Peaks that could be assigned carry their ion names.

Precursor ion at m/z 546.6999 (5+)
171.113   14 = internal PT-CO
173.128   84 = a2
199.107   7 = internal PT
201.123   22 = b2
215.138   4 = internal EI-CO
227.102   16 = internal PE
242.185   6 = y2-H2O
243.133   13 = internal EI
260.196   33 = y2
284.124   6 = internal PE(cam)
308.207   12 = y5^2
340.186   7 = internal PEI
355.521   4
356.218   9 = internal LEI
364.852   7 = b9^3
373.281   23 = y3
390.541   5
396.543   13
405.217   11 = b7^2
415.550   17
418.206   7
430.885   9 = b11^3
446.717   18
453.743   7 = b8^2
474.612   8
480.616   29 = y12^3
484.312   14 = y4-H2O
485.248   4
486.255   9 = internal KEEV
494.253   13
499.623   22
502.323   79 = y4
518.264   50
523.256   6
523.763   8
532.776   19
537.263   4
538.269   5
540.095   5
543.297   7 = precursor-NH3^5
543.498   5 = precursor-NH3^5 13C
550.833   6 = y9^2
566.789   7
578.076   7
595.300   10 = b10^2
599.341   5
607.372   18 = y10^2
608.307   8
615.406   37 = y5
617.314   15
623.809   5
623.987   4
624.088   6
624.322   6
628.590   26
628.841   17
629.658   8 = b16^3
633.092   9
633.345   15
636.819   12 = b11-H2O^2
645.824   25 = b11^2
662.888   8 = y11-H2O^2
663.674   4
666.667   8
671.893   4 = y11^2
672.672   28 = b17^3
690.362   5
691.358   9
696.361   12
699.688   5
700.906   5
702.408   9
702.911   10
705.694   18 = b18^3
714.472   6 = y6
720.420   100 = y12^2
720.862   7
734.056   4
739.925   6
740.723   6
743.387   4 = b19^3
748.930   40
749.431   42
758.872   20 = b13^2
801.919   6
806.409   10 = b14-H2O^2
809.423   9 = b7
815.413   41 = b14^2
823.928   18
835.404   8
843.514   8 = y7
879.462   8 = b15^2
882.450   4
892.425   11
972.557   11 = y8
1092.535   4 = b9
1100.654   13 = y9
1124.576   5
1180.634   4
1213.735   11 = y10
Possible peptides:
#1 SISDHRLPE(cam)PTPEIKEEVLEILK, 0.40
#2 SISDHRLPEPTPE(cam)IKEEVLEILK, 0.40
The peaks do not settle the modification site.

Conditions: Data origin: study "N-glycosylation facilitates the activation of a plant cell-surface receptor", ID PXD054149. Organism: Arabidopsis thaliana. Sample details: material: seedlings, MIK2-HA gel band; genotype: 35S::MIK2-HA overexpression; time: 2 weeks; medium: 1/2 MS plates; extract: anti-HA immunoprecipitation, in-gel trypsin digest. The peptides result from digestion with trypsin. Spectra were recorded on Orbitrap Fusion Lumos using HCD fragmentation.